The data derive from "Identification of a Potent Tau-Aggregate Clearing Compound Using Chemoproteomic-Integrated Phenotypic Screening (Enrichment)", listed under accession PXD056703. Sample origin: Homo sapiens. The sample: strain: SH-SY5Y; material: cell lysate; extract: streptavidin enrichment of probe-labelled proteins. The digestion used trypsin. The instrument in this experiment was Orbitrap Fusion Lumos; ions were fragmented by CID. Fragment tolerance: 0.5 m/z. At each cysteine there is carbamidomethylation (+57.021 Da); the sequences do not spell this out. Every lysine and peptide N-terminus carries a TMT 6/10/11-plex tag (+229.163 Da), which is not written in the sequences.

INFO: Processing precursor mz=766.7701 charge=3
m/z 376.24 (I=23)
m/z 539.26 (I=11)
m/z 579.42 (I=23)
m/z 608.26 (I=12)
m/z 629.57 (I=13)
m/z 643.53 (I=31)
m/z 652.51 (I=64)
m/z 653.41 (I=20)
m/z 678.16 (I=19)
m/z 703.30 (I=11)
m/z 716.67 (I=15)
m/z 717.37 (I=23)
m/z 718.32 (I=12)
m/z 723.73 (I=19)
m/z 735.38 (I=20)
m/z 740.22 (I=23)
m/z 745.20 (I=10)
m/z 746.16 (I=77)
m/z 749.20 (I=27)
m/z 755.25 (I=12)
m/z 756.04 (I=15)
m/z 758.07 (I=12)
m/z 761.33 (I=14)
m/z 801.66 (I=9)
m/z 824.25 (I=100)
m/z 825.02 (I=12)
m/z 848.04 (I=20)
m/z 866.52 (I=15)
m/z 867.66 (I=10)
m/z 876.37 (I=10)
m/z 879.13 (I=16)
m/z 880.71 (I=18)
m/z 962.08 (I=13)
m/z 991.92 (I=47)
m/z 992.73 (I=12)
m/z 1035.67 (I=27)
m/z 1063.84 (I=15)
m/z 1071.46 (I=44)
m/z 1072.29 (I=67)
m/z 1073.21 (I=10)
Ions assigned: 376.24 is y1, 539.26 is y2, 652.51 is y3, 866.52 is y5, 991.92 is y12++, 579.42 is b6++, 643.53 is b7++, 717.37 is b8++, 824.25 is b10++, 880.71 is b11++, 962.08 is b12++, 653.41 is y3 M+1, 867.66 is y5 M+1
Peptide matches: {"SPEKQEQFVDLYK": "confident"}
Precursor error: +0.4 ppm
Matched intensity: 42%
From protein: Endoplasmic reticulum transmembrane helix translocase (ATP13A1, Q9HD20)
Position in protein: 1080-1092
Order not shown by the fragments: P2-E6, V9-D10